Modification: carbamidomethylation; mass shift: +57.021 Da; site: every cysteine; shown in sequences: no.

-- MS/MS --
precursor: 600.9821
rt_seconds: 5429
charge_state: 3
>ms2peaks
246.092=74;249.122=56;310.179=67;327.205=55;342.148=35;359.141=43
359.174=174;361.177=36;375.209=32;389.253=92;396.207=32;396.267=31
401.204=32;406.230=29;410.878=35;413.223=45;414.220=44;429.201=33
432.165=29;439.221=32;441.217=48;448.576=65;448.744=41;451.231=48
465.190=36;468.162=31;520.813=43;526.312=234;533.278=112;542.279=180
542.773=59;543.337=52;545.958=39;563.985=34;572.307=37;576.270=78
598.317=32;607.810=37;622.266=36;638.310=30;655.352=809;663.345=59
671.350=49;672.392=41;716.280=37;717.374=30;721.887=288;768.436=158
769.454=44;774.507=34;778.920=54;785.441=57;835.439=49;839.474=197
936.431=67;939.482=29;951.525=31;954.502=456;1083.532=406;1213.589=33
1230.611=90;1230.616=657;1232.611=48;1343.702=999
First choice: MNLVLFEDALEHLTR
Conf.: 50%
Other possibilities: MNLVLFEDAIEHLTR (50%)
Observed mass: 1799.924 Da
Ions assigned, assuming the first: 389.253 -> y3+, 526.312 -> y4+, 655.352 -> y5+, 768.436 -> y6+, 839.474 -> y7+, 954.502 -> y8+, 1083.532 -> y9+, 542.279 -> y9++, 1230.611 -> y10+, 1343.702 -> y11+, 721.887 -> y12++, 835.439 -> y14++, 246.092 -> b2+, 359.174 -> b3+, 533.278 -> y9-H2O++, 1213.589 -> y10-NH3+, 663.345 -> y11-H2O++, 342.148 -> b3-NH3+, 441.217 -> b4-NH3+, 327.205 -> int(NLV), 429.201 -> int(EDAL), 451.231 -> int(ALEH)

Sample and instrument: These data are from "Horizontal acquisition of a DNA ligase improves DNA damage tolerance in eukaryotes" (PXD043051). Biological source: Adineta vaga. Recorded for this sample: material: whole animal soluble protein extract. Proteins were subjected to digestion with trypsin. Acquired on timsTOF Pro.